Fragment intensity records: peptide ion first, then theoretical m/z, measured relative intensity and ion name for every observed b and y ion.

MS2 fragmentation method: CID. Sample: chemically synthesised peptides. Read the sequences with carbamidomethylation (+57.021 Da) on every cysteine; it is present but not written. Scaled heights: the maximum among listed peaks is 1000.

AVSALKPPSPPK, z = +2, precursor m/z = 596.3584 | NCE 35
171.113;10 <b2>
244.166;50 <y2>
258.145;40 <b3>
329.182;80 <b4>
341.218;250 <y3>
375.729;20 <y7(2+)>
428.250;20 <y4>
432.271;40 <y8(2+)>
442.266;230 <b5>
467.790;80 <y9(2+)>
474.779;20 <b10(2+)>
511.306;1000 <y10(2+)>
523.306;20 <b11(2+)>
525.303;20 <y5>
560.840;100 <y11(2+)>
570.361;80 <b6>
622.356;700 <y6>
667.414;10 <b7>
750.451;470 <y7>
764.466;20 <b8>
851.499;230 <b9>
863.535;310 <y8>
934.572;80 <y9>
948.551;30 <b10>
1021.604;240 <y10>

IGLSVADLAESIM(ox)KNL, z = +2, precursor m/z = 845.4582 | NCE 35
374.240;59 <y3>
470.297;59 <b5>
521.275;88 <y4>
610.813;59 <y11(2+)>
634.359;59 <y5>
656.361;118 <b7>
703.863;59 <y13(2+)>
721.391;323 <y6>
722.889;206 <b14(2+)>
760.405;59 <y14(2+)>
769.445;88 <b8>
779.911;1000 <b15(2+)>
788.916;353 <y15(2+)>
921.471;177 <y8>
969.525;206 <b10>
1034.555;118 <y9>
1056.557;59 <b11>
1149.582;147 <y10>
1169.641;59 <b12>
1220.619;177 <y11>
1316.677;147 <b13>
1406.720;29 <y13>
1444.772;88 <b14>

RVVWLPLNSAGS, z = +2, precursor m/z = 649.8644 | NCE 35
234.108;25 <y3>
256.177;50 <b2>
321.140;50 <y4>
355.245;188 <b3>
376.234;62 <b6(2+)>
432.776;25 <b7(2+)>
435.183;100 <y5>
489.798;62 <b8(2+)>
533.314;262 <b9(2+)>
541.325;650 <b4>
548.267;100 <y6>
568.832;575 <b10(2+)>
597.343;1000 <b11(2+)>
654.409;425 <b5>
751.461;50 <b6>
758.404;400 <y8>
864.545;225 <b7>
944.484;225 <y9>
978.588;150 <b8>
1043.552;50 <y10>
1065.620;100 <b9>
1136.657;125 <b10>
1142.620;137 <y11>

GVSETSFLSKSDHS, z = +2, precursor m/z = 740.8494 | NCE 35
243.109;80 <y2>
244.129;20 <b3>
358.136;40 <y3>
373.172;20 <b4>
387.193;10 <y7(2+)>
445.168;130 <y4>
460.727;10 <y8(2+)>
474.219;40 <b5>
504.243;40 <y9(2+)>
554.767;110 <y10(2+)>
561.251;50 <b6>
562.285;10 <b11(2+)>
573.263;210 <y5>
619.288;130 <y11(2+)>
619.799;50 <b12(2+)>
660.295;530 <y6>
662.804;790 <y12(2+)>
688.328;1000 <b13(2+)>
708.320;320 <b7>
712.339;70 <y13(2+)>
773.379;320 <y7>
821.404;70 <b8>
908.436;60 <b9>
920.447;310 <y8>
1007.479;320 <y9>
1036.531;70 <b10>
1108.527;240 <y10>
1123.563;40 <b11>
1237.570;30 <y11>
1238.590;290 <b12>
1324.602;60 <y12>

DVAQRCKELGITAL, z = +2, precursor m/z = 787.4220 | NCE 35
286.140;70 <b3>
304.187;60 <y3>
414.198;30 <b4>
417.271;20 <y4>
422.761;10 <y8(2+)>
429.716;30 <b7(2+)>
474.292;60 <y5>
494.237;80 <b8(2+)>
502.776;20 <y9(2+)>
550.779;130 <b9(2+)>
570.299;350 <b5>
579.290;220 <b10(2+)>
580.826;50 <y10(2+)>
587.376;140 <y6>
635.832;440 <b11(2+)>
644.856;50 <y11(2+)>
680.374;270 <y12(2+)>
686.356;410 <b12(2+)>
716.419;70 <y7>
721.875;970 <b13(2+)>
730.330;1000 <b6>
844.514;50 <y8>
858.425;450 <b7>
987.468;490 <b8>
1004.544;80 <y9>
1100.552;560 <b9>
1157.573;240 <b10>
1160.646;80 <y10>
1270.657;290 <b11>
1288.704;20 <y11>
1359.741;20 <y12>

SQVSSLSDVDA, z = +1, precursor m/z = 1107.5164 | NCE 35
402.198;20 <b4>
506.209;20 <y5>
602.314;140 <b6>
619.293;20 <y6>
689.346;70 <b7>
706.325;50 <y7>
793.357;100 <y8>
804.373;190 <b8>
892.426;80 <y9>
903.442;1000 <b9>
1018.469;860 <b10>
1020.484;40 <y10>

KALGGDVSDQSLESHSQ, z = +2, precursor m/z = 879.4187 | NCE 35
313.223;30 <b3>
370.245;30 <b4>
371.167;90 <y3>
422.214;10 <b9(2+)>
427.266;40 <b5>
458.199;210 <y4>
515.725;10 <y9(2+)>
542.293;260 <b6>
587.242;150 <y5>
641.362;220 <b7>
650.823;20 <b13(2+)>
666.289;10 <y12(2+)>
694.800;30 <y13(2+)>
700.326;110 <y6>
723.311;30 <y14(2+)>
728.394;100 <b8>
762.868;370 <b15(2+)>
779.853;180 <y15(2+)>
787.358;190 <y7>
806.384;1000 <b16(2+)>
815.371;210 <y16(2+)>
843.421;590 <b9>
915.417;230 <y8>
971.479;120 <b10>
1030.444;140 <y9>
1058.511;80 <b11>
1117.476;360 <y10>
1171.595;170 <b12>
1216.544;270 <y11>
1300.638;390 <b13>
1331.571;30 <y12>
1387.670;200 <b14>
1388.592;160 <y13>
1445.614;140 <y14>
1524.729;40 <b15>
1558.698;30 <y15>
1611.761;20 <b16>
1629.735;30 <y16>

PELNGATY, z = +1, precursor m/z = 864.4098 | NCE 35
283.129;71 <y2>
340.187;614 <b3>
354.166;14 <y3>
454.230;600 <b4>
511.251;143 <b5>
525.230;200 <y5>
582.288;1000 <b6>
638.314;814 <y6>
683.336;943 <b7>
767.357;43 <y7>

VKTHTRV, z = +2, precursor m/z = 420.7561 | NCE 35
228.171;290 <b2>
274.187;20 <y2>
307.174;120 <y5(2+)>
329.218;70 <b3>
362.217;240 <b6(2+)>
371.222;710 <y6(2+)>
375.235;90 <y3>
466.277;50 <b4>
512.294;320 <y4>
613.342;1000 <y5>
723.426;20 <b6>
741.437;20 <y6>

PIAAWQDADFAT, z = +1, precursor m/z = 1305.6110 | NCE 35
539.298;60 <b5>
639.262;20 <y6>
667.356;130 <b6>
767.321;40 <y7>
782.383;210 <b7>
853.420;120 <b8>
953.400;70 <y8>
968.447;550 <b9>
1024.437;40 <y9>
1095.474;20 <y10>
1115.516;630 <b10>
1186.553;1000 <b11>